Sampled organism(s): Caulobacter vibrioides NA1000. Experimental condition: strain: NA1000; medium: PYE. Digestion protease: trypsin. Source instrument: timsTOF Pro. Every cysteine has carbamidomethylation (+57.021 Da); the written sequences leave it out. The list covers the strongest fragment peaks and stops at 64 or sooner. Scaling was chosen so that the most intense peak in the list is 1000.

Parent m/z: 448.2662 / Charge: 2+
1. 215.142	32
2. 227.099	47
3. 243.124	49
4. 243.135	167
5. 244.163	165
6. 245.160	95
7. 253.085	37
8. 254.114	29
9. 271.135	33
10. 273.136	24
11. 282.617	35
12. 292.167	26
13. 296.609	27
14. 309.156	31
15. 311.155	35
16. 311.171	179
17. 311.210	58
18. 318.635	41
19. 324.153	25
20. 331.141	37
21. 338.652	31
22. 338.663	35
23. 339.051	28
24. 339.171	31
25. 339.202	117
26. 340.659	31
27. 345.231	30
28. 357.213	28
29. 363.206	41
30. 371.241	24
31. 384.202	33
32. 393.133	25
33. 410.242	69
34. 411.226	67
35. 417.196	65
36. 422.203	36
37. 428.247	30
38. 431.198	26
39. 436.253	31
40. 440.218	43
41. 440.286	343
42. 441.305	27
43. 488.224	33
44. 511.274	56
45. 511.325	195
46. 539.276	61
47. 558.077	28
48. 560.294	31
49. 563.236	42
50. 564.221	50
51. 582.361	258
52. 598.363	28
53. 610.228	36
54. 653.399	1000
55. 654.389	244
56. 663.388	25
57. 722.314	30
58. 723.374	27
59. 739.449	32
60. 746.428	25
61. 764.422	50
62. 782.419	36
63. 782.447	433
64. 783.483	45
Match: LEAAAPVPK
Confidence in the match: 0.99
PTMs: none
Calculated monoisotopic mass: 894.5175 Da
Bond coverage: 6 of 8
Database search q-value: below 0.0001
Source protein: Tetraacyldisaccharide 4'-kinase (lpxK, B8GYH3)
Position in protein: 228-236
Species: Caulobacter vibrioides
Neutral mass: 894.518 Da
Order not shown by the fragments: P6-V7, P8-K9
Identified fragments:
1. 215.142	32 <a2>
2. 227.099	47 <n/a>
3. 243.124	49 <n/a>
4. 243.135	167 <b2>
5. 244.163	165 <y2>
6. 245.160	95 <n/a>
7. 253.085	37 <n/a>
8. 254.114	29 <n/a>
9. 271.135	33 <n/a>
10. 273.136	24 <n/a>
11. 282.617	35 <n/a>
12. 292.167	26 <n/a>
13. 296.609	27 <n/a>
14. 309.156	31 <n/a>
15. 311.155	35 <n/a>
16. 311.171	179 <int. AAAP>
17. 311.210	58 <n/a>
18. 318.635	41 <n/a>
19. 324.153	25 <n/a>
20. 331.141	37 <n/a>
21. 338.652	31 <n/a>
22. 338.663	35 <n/a>
23. 339.051	28 <n/a>
24. 339.171	31 <n/a>
25. 339.202	117 <int. AAPV>
26. 340.659	31 <n/a>
27. 345.231	30 <n/a>
28. 357.213	28 <n/a>
29. 363.206	41 <n/a>
30. 371.241	24 <n/a>
31. 384.202	33 <n/a>
32. 393.133	25 <n/a>
33. 410.242	69 <n/a>
34. 411.226	67 <n/a>
35. 417.196	65 <n/a>
36. 422.203	36 <n/a>
37. 428.247	30 <n/a>
38. 431.198	26 <n/a>
39. 436.253	31 <n/a>
40. 440.218	43 <n/a>
41. 440.286	343 <y4>
42. 441.305	27 <n/a>
43. 488.224	33 <n/a>
44. 511.274	56 <n/a>
45. 511.325	195 <y5>
46. 539.276	61 <n/a>
47. 558.077	28 <n/a>
48. 560.294	31 <n/a>
49. 563.236	42 <n/a>
50. 564.221	50 <n/a>
51. 582.361	258 <y6>
52. 598.363	28 <n/a>
53. 610.228	36 <n/a>
54. 653.399	1000 <y7>
55. 654.389	244 <n/a>
56. 663.388	25 <n/a>
57. 722.314	30 <n/a>
58. 723.374	27 <n/a>
59. 739.449	32 <n/a>
60. 746.428	25 <n/a>
61. 764.422	50 <y8-H2O>
62. 782.419	36 <n/a>
63. 782.447	433 <y8>
64. 783.483	45 <n/a>